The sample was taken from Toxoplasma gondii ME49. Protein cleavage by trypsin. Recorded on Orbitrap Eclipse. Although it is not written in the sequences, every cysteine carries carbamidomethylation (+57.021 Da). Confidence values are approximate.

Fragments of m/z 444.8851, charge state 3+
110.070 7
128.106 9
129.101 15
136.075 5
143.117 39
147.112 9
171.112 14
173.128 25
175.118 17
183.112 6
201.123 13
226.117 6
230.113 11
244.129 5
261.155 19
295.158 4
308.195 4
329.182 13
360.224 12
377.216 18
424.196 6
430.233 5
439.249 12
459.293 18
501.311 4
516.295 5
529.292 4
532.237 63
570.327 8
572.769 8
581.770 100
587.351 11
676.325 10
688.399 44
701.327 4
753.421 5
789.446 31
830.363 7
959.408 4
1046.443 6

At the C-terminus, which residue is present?
R (arginine).

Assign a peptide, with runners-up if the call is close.
AVVSEEEERER
Chance of being right: 0.99

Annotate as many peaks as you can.
m/z 175.118: y1
m/z 295.158: y4 2+
m/z 424.196: y6 2+
m/z 532.237: y8 2+
m/z 581.770: y9 2+
m/z 171.112: b2
m/z 701.327: y5-NH3
m/z 830.363: y6-NH3
m/z 959.408: y7-NH3
m/z 1046.443: y8-NH3
m/z 572.769: y9-H2O 2+
m/z 143.117: a2
Looks chimeric with: VTTQVVNK, 2+, precursor 444.76. Ions: y1 147.112, b2 201.123, y2 261.155, y3 360.224, y4 459.293, y5 587.351, y6 688.399, y7 789.446